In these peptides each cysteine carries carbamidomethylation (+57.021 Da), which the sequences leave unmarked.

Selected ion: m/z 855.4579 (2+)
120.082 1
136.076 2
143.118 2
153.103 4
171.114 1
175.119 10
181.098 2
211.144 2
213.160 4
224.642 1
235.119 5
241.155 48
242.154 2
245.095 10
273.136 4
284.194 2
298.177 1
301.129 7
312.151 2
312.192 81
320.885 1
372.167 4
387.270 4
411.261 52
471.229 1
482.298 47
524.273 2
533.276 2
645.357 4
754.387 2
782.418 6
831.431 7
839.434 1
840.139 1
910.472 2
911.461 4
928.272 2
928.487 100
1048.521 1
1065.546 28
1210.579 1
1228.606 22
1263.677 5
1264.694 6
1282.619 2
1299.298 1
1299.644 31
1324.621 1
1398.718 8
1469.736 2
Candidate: [+27.9949]-VIAVAYHPSNNELVR [fairly high]
PTMs: formylation on the N-terminus
Calculated monoisotopic mass: 1708.8897 Da
Share of listed intensity explained: 91%
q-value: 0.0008
Protein match: 40S ribosomal protein S8 (SMACR_06264, A0A8S8ZEW7)
Fragment matches:
ion	m/z
immonium Y	136.08
AV-CO internal	143.12
AV internal	171.11
y1	175.12
a2	213.16
HP internal	235.12
b2	241.16
YH-CO internal	273.14
a3	284.19
YH internal	301.13
b3	312.19
AYH internal	372.17
y3	387.27
b4	411.26
b5	482.30
y9-H2O++	524.27
y9++	533.28
b6	645.36
b7	782.42
y7	831.43
y8-H2O	910.47
y8-NH3	911.46
y8	928.49
y9-NH3	1048.52
y9	1065.55
y10	1228.61
y11-NH3	1282.62
y11	1299.64
y12	1398.72

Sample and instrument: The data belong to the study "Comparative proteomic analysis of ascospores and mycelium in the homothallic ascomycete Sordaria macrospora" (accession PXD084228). The specimen is from Sordaria macrospora. Recorded for this sample: genotype: wild type; medium: SWG medium. Enzyme used for proteolysis: trypsin. Fragmentation was carried out by HCD, with Q Exactive HF as the instrument.